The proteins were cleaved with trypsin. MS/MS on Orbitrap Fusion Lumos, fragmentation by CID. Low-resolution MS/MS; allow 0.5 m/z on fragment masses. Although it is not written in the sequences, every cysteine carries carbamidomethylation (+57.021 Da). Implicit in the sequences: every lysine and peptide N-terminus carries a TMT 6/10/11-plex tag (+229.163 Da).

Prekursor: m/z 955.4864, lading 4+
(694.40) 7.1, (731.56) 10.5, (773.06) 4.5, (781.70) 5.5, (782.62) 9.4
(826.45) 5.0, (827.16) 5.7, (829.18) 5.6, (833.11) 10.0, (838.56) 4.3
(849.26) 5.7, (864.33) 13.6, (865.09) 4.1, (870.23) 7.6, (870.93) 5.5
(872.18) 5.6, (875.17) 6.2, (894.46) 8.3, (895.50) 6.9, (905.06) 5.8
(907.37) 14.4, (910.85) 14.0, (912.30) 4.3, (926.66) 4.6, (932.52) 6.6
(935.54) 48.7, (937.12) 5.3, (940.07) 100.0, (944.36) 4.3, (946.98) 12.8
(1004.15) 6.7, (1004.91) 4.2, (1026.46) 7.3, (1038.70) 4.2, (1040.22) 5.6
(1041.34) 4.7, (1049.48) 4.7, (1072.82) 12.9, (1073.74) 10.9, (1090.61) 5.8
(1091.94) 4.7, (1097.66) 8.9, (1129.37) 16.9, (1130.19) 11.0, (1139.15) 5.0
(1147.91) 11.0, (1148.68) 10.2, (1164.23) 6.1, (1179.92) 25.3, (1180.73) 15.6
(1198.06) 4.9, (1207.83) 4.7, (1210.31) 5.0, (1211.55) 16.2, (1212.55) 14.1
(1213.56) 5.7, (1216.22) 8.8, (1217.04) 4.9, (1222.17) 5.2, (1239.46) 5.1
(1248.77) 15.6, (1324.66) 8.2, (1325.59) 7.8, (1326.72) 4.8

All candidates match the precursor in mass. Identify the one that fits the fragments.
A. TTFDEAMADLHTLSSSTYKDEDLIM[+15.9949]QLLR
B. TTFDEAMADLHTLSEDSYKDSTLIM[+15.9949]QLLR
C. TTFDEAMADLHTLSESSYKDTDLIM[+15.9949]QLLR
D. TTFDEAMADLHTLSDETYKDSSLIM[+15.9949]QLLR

The answer is B.

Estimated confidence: very high, 98%
Explained peaks: y9 (1090.61) | y13^2+ (907.37) | y16^2+ (1072.82) | y18^2+ (1179.92) | b4 (694.40) | b6 (894.46) | b9 (1211.55) | b10 (1324.66) | b11^2+ (731.56) | b16^2+ (1004.15) | b20^3+ (910.85) | b25^3+ (1097.66) | y17^2+ or b18^2+ (1129.37) | b9 M+1 (1212.55) | b10 M+1 (1325.59)